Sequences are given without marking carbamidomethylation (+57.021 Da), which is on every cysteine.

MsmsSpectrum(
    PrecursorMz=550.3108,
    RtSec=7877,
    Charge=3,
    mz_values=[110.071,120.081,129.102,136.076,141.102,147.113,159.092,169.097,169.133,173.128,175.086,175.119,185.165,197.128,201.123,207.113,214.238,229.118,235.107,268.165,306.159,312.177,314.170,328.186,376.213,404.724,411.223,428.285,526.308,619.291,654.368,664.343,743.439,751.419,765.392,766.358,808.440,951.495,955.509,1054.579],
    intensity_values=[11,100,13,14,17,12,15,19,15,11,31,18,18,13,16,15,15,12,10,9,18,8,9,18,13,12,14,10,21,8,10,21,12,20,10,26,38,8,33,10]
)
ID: APIVDVVFGPQTLHR
Confidence: 0.99
Mods: none; Chemical formula: C76H121N21O20; Theoretical neutral mass: 1647.9097 Da; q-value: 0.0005
Ion assignments:
imm(H)	110.07
imm(F)	120.08
a2	141.10
b2	169.10
y1	175.12
y2	312.18
internal VDV	314.17
internal IVD	328.19
y6++	376.21
y7++	404.72
y4	526.31
y5	654.37
y6	751.42
y7	808.44
y8	955.51
y9	1054.58

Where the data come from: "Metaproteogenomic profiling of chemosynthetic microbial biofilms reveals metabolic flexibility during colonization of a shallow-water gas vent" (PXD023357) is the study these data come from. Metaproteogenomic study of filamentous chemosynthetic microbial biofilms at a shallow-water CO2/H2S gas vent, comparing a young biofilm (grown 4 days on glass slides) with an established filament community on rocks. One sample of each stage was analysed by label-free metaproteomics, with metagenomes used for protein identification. The sample: organism: microbial mat metagenome (Epsilon- and Gammaproteobacteria); material: filamentous microbial biofilm; setting: shallow-water marine gas vent, about 3 m depth; extract: total protein, Laemmli buffer and urea, in-gel trypsin digest; method: label-free nanoLC-MS/MS, C18, Q Exactive HF, data-dependent acquisition. The protease used was trypsin.